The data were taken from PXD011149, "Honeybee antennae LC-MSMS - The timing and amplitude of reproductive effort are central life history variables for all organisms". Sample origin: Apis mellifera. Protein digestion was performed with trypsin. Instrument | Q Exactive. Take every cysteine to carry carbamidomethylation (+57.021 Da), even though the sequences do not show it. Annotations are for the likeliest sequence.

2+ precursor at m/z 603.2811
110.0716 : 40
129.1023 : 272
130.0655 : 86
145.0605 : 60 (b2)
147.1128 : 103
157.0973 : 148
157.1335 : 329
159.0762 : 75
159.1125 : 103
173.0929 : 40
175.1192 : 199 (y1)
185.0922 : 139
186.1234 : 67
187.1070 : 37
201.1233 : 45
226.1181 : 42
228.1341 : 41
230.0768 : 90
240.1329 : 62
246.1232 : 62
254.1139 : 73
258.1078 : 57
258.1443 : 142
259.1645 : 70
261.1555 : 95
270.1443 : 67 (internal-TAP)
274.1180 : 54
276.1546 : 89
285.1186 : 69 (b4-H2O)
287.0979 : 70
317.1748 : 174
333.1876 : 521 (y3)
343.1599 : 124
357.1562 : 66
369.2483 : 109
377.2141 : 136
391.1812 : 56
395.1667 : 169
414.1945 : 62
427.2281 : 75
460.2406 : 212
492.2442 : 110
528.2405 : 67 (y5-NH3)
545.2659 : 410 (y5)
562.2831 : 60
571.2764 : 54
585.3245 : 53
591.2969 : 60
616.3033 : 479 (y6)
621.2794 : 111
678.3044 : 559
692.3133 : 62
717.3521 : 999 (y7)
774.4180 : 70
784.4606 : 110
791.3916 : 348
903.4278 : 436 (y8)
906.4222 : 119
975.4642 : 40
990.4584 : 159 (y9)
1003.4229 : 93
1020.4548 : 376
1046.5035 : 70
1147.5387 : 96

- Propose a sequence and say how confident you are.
  GSASWTAPDGTR
Estimated confidence: confident, 99%
Likely interfering peptide: AINDLGEDTTR (2+), giving 377.2141 y3, 414.1945 b4, 621.2794 y5, 678.3044 y6, 791.3916 y7, 1020.4548 y9